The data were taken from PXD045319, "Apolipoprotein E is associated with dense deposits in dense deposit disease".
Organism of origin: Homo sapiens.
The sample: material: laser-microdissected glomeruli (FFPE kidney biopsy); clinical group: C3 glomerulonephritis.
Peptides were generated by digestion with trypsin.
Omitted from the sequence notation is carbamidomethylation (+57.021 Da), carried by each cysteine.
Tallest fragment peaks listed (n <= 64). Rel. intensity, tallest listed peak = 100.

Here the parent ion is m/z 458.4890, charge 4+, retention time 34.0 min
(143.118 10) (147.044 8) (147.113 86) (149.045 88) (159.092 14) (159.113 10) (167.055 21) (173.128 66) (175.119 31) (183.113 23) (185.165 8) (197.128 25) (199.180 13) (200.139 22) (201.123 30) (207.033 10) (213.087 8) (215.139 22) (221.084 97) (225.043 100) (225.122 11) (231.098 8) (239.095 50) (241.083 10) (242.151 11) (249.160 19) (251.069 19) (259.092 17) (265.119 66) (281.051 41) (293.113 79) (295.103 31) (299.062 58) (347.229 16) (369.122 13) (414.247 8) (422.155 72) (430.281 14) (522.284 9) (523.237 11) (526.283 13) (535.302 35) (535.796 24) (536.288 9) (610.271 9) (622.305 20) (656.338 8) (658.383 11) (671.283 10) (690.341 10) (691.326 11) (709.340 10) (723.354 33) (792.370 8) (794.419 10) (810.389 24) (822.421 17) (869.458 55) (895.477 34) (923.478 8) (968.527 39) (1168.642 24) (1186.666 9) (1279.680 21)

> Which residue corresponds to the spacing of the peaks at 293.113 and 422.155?
Gap of 129.042 observed, consistent with residue mass 129.043 for glutamate (E).

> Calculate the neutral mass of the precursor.
A neutral mass of 1829.927 Da follows from (m/z − 1.00728) × 4.

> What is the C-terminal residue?
It is lysine (K).

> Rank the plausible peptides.
YEELQVTVGRHGDSLK
Chance of being right: 99%

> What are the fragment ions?
147.11 (y1), 265.12 (a2), 293.11 (b2), 347.23 (y3), 414.25 (int(TVGR)), 422.16 (b3), 526.28 (y10-H2O++), 656.34 (y6), 794.42 (y7-H2O), 869.46 (y8), 968.53 (y9), 1168.64 (y11), 1279.68 (y12-NH3)

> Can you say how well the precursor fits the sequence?
-0.2 ppm, based on a calculated m/z of 458.4891.

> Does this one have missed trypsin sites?
1: after R10.